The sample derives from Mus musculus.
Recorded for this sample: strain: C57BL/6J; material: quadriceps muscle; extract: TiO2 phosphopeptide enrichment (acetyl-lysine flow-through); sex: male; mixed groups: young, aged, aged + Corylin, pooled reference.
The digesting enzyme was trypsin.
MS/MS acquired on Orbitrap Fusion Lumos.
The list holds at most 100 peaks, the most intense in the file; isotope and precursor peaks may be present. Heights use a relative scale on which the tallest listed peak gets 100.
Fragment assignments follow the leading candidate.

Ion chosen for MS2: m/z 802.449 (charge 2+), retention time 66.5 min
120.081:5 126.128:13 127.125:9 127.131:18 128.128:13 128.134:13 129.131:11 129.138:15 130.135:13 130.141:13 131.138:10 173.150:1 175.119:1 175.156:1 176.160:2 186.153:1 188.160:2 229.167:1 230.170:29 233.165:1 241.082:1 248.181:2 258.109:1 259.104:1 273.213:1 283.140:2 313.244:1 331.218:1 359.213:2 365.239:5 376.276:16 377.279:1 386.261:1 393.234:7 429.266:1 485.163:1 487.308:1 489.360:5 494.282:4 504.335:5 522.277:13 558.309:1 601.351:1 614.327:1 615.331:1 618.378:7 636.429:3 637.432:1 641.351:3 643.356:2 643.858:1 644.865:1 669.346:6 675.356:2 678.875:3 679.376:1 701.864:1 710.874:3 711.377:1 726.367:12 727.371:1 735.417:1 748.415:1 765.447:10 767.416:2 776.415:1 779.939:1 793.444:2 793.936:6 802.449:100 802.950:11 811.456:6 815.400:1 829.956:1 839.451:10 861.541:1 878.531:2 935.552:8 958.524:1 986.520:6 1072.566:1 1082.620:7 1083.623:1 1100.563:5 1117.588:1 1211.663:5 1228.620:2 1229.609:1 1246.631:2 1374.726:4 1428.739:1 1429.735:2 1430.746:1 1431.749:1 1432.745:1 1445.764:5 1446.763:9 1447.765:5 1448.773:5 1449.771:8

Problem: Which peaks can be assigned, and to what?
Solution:
120.081 imm. F
126.128 reporter
127.125 reporter
127.131 reporter
128.128 reporter
128.134 reporter
129.131 reporter
129.138 reporter
130.135 reporter
130.141 reporter
131.138 reporter
230.170 whole tag
365.239 a1+
376.276 y1+
377.279 y1+ isotope
393.234 b1+
487.308 y2-NH3+
494.282 a2+
504.335 y2+
522.277 b2+
601.351 y3-NH3+
618.378 y3+
641.351 a3+
669.346 b3+
726.367 b4+
727.371 b4+ isotope
748.415 y4-NH3+
765.447 y4+
793.444 precursor-H2O++
793.936 precursor-NH3++
802.449 precursor++
802.950 precursor++ isotope
811.456 a5+
839.451 b5+
878.531 y5+
935.552 y6+
958.524 a6+
986.520 b6+
1072.566 a7+
1082.620 y7+
1083.623 y7+ isotope
1100.563 b7+
1211.663 y8+
1228.620 b8+

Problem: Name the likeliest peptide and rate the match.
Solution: [TMT6plex]-YEFGIFNQK[TMT6plex]
Confidence in the match: 0.99
Alternative assignments: none

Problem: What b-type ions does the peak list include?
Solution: b1, b2, b3, b4, b5, b6, b7 and b8.